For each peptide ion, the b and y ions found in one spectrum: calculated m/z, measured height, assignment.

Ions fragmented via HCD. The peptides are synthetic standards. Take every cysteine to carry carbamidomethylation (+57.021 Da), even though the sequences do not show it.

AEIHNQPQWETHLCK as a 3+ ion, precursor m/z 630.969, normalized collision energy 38
147.113 392 y1
201.087 464 b2
226.119 423 b4 2+
279.147 93 y4 2+
283.140 34 b5 2+
307.143 748 y2
347.169 46 b6 2+
395.696 56 b7 2+
420.228 462 y3
451.230 400 b4
557.286 398 y4
565.273 450 b5
658.334 433 y5
693.331 999 b6
787.377 300 y6
790.384 57 b7
918.443 186 b8
973.456 422 y7
1198.567 59 y9

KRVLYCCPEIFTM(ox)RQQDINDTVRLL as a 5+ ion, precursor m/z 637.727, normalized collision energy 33
132.102 262 y1
245.186 148 y2
285.203 30 b2
301.205 32 y5 2+
330.713 34 b5 2+
401.287 425 y3
402.863 17 b9 3+
410.729 110 b6 2+
490.744 457 b7 2+
497.356 85 b4
500.355 729 y4
523.263 31 b12 3+
539.270 109 b8 2+
601.403 593 y5
603.792 999 b9 2+
624.309 51 b14 3+
660.334 436 b10 2+
703.365 46 y17 3+
716.430 466 y6
733.868 105 b11 2+
748.024 164 b17 3+
784.392 28 b12 2+
820.450 95 b6
830.473 475 y7
859.946 30 y14 2+
980.480 97 b7
1019.509 25 y24 3+
1121.532 113 b17 2+
1206.576 50 b9

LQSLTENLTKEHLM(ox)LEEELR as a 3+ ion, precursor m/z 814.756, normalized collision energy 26
175.119 101 y1
242.150 531 b2
288.203 46 y2
329.182 159 b3
675.331 51 y5
697.867 96 b12 2+
721.869 37 y11 2+
754.409 83 b13 2+
772.393 128 y12 2+
786.399 39 b7
788.415 136 y6
828.935 44 y13 2+
885.956 85 y14 2+
935.450 35 y7
950.478 234 y15 2+
1001.002 377 y16 2+
1048.534 52 y8
1057.544 195 y17 2+
1101.060 999 y18 2+

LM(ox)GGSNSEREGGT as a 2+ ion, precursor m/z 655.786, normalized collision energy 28
120.066 25 y1
177.087 16 y2
261.127 362 b2
318.148 62 b3
363.151 17 y4
375.170 31 b4
425.188 5 y8 2+
462.202 15 b5
468.704 5 y9 2+
474.714 7 b9 2+
497.215 5 y10 2+
519.252 76 y5
525.726 16 y11 2+
539.235 26 b10 2+
567.746 68 b11 2+
576.245 22 b6
596.257 50 b12 2+
599.244 203 y12 2+
648.295 68 y6
663.277 6 b7
735.327 130 y7
792.319 8 b8
849.370 108 y8
936.402 98 y9
948.420 17 b9
993.423 120 y10
1050.445 999 y11
1077.463 7 b10
1134.484 12 b11
1191.506 5 b12
1197.480 44 y12

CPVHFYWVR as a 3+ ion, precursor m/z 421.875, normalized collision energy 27
175.119 223 y1
230.637 22 y3 2+
247.613 113 b4 2+
258.091 15 b2
274.187 303 y2
312.169 20 y4 2+
321.147 63 b5 2+
357.159 136 b3
385.703 46 y5 2+
402.679 11 b6 2+
454.232 941 y6 2+
460.267 999 y3
494.218 367 b4
503.767 249 y7 2+
552.293 675 y8 2+
623.330 764 y4
641.286 107 b5
770.398 577 y5
804.350 35 b6
907.457 199 y6
1006.526 22 y7

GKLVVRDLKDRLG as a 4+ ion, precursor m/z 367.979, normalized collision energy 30
186.124 292 b2
189.123 23 y2
294.677 196 y5 2+
299.208 87 b3
327.227 12 b6 2+
345.224 256 y3
351.219 633 y6 2+
384.740 215 b7 2+
390.903 71 y10 3+
408.732 7 y7 2+
428.598 167 y11 3+
460.251 999 y4
486.783 52 y8 2+
536.317 721 y9 2+
585.851 695 y10 2+
588.346 498 y5
642.393 59 y11 2+
697.436 15 b12 2+
701.430 23 y6
768.473 23 b7
816.457 20 y7

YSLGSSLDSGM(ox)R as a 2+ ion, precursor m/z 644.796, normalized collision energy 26
175.119 27 y1
251.103 354 b2
322.154 10 y2
364.187 34 b3
379.176 54 y3
391.179 8 y7 2+
421.208 86 b4
434.695 37 y8 2+
463.206 29 y9 2+
466.208 193 y4
508.240 47 b5
519.748 710 y10 2+
563.264 148 y11 2+
581.235 344 y5
595.272 21 b6
694.319 221 y6
708.356 23 b7
781.351 414 y7
823.383 43 b8
868.383 368 y8
910.415 9 b9
925.404 999 y9
1038.488 338 y10
1114.472 3 b11
1125.521 132 y11

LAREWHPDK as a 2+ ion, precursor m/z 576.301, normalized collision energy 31
147.113 178 y1
185.128 7 b2
262.140 128 y2
341.230 31 b3
359.193 731 y3
397.209 163 b6 2+
445.735 29 b7 2+
470.272 41 b4
484.241 7 y7 2+
496.251 27 y4
503.249 368 b8 2+
656.352 83 b5
682.331 12 y5
793.410 999 b6
811.373 10 y6

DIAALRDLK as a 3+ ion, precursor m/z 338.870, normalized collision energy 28
147.113 857 y1
260.197 999 y2
358.227 255 y6 2+
393.745 714 y7 2+
640.378 196 b6
644.409 354 y5